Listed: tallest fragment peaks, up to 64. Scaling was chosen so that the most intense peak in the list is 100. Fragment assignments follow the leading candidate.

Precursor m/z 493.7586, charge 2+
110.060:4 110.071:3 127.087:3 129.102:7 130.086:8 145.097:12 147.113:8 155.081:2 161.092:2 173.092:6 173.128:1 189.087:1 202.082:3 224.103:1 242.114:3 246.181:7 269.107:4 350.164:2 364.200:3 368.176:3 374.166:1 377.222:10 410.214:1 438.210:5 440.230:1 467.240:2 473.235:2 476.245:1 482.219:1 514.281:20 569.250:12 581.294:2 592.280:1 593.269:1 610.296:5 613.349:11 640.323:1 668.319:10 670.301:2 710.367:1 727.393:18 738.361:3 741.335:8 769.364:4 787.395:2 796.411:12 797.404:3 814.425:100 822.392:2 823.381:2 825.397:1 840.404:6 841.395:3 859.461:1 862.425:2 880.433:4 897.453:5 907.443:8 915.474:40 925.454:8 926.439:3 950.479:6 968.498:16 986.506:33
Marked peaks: 147.11 is y1 +K, 246.18 is y2 +V, 377.22 is y3 +M, 514.28 is y4 +H, 613.35 is y5 +V, 727.39 is y6 +N, 364.20 is y6^2, 814.43 is y7 +S, 915.47 is y8 +T, 173.09 is b2 +AT, 374.17 is b4 +SN, 473.24 is b5 +V, 610.30 is b6 +H, 741.34 is b7 +M, 840.40 is b8 +V, 129.10 is y1-H2O, 130.09 is y1-NH3, 710.37 is y6-NH3, 796.41 is y7-H2O, 797.40 is y7-NH3, 155.08 is b2-H2O, 242.11 is b3-H2O, 592.28 is b6-H2O, 593.27 is b6-NH3, 822.39 is b8-H2O, 823.38 is b8-NH3, 145.10 is a2, 986.51 is precursor, 161.09 is int. TS-CO, 189.09 is int. TS, 202.08 is int. SN, 269.11 is int. HM, 368.18 is int. VHM, 438.21 is int. SNVH, 467.24 is int. VHMV, 482.22 is int. NVHM, 110.07 is imm H
Sequences that fit:
- ATSNVHMVK: 0.99
Error: +1.2 ppm
Backbone bonds with an ion: 8 of 8
From protein: KN motif and ankyrin repeat domain-containing protein 2 (KANK2, Q63ZY3)
Protein positions: 395-403
Species: Homo sapiens
Precursor neutral mass: 985.503 Da

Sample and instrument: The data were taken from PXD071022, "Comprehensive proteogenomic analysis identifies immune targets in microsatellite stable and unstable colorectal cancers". The biological material was derived from Homo sapiens. Conditions of this sample: material: primary tumor tissue (colon); clinical group: gastrointestinal stromal tumor; extract: HLA class I peptides (W6/32 immunoprecipitation). The peptides were analyzed without enzymatic digestion. Instrument | Orbitrap Ascend.